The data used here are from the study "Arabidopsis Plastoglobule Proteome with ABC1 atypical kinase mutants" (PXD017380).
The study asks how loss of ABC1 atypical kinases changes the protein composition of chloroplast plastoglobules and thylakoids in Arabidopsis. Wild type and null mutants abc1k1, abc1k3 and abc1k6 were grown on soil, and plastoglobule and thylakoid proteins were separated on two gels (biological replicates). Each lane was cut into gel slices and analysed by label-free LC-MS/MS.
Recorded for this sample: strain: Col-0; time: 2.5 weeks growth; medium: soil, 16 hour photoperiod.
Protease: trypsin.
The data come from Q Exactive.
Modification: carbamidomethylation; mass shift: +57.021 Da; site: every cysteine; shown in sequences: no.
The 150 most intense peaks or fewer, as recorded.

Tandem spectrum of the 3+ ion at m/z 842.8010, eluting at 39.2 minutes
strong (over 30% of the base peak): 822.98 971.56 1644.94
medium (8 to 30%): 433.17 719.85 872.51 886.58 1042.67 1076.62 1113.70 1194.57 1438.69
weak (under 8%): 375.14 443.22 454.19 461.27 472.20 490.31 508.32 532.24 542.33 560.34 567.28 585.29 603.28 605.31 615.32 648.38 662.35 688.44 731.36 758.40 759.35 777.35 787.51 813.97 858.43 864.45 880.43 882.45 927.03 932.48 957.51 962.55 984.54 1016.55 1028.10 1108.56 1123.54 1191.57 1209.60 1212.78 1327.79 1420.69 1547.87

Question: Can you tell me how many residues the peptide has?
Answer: A total of 26 residues.

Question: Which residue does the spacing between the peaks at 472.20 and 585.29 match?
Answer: The step is 113.09; leucine or isoleucine (L/I) has residue mass 113.08 and matches it.

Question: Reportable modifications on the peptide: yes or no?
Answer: Modifications to report: none.

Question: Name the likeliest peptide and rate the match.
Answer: ATDSPLPTVPGYDVAGVVVKVGSAVK
Est. probability: 0.99

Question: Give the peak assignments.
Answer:
| m/z | ion |
|---|---|
| 433.17 | int. PGYD |
| 454.19 | b5-H2O |
| 461.27 | y5 |
| 472.20 | b5 |
| 508.32 | int. PLPTV |
| 532.24 | int. PGYDV |
| 542.33 | y6-H2O |
| 560.34 | y6 |
| 567.28 | b6-H2O |
| 585.29 | b6 |
| 603.28 | int. PGYDVA |
| 688.44 | y7 |
| 787.51 | y8 |
| 813.97 | y17-H2O(2+) |
| 822.98 | y17(2+) |
| 864.45 | b9-H2O |
| 872.51 | y18(2+) |
| 882.45 | b9 |
| 886.58 | y9 |
| 962.55 | y20-H2O(2+) |
| 971.56 | y20(2+) |
| 1028.10 | y21(2+) |
| 1042.67 | y11 |
| 1076.62 | y22(2+) |
| 1113.70 | y12 |
| 1212.78 | y13 |
| 1327.79 | y14 |
| 1547.87 | y16 |
| 1644.94 | y17 |

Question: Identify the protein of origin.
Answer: NADPH-dependent alkenal/one oxidoreductase, chloroplastic (AOR, Q9ZUC1), residues 131 to 156; the same sequence is also encoded elsewhere (other genes: 3).